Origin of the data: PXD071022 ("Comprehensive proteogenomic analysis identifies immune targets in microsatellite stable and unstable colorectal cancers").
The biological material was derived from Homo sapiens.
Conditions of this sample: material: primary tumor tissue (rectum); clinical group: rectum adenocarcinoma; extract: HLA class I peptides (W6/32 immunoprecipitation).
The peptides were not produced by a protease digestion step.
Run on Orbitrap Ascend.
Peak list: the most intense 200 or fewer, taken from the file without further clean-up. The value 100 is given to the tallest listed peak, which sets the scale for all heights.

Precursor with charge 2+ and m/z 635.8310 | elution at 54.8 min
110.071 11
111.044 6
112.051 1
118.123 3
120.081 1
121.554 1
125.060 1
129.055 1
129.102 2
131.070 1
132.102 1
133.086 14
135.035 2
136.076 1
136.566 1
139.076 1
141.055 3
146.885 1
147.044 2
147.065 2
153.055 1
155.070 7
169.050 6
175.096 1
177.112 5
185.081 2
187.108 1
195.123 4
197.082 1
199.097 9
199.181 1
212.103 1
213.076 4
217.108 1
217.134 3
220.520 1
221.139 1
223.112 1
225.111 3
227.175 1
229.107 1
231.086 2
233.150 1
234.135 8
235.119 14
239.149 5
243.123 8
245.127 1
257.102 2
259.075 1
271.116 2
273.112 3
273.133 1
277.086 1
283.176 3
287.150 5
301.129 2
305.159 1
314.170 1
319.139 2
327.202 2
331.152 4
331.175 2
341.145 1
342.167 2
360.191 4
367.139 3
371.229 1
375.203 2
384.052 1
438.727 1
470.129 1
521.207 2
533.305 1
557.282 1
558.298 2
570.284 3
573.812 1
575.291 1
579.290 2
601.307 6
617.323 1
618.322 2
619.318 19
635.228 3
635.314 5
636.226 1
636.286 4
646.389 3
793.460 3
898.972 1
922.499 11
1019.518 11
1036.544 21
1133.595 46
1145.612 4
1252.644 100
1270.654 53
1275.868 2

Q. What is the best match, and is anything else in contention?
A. {"HPNEFIRGSTL": "99%"}

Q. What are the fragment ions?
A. 1270.65 is prec, 1133.60 is y10, 1036.54 is y9, 235.12 is b2, 1019.52 is y9-NH3, 922.50 is y8, 110.07 is imm H, 331.15 is b3-H2O, 793.46 is y7, 570.28 is b10(2+), 646.39 is y6, 558.30 is y10-H2O(2+), 233.15 is y2, 341.15 is internal PNE, 533.31 is y5, 120.08 is imm F, 438.73 is b7-H2O(2+), 217.11 is b2-H2O, 132.10 is y1

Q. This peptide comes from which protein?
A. Coatomer subunit beta (COPB1, P53618), residues 111 to 121.

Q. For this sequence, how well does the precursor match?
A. From the calculated m/z, 635.8306, an error of +0.7 ppm follows.

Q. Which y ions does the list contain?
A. y1, y2, y5, y6, y7, y8, y9 and y10.

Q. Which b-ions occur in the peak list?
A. b2 and b10.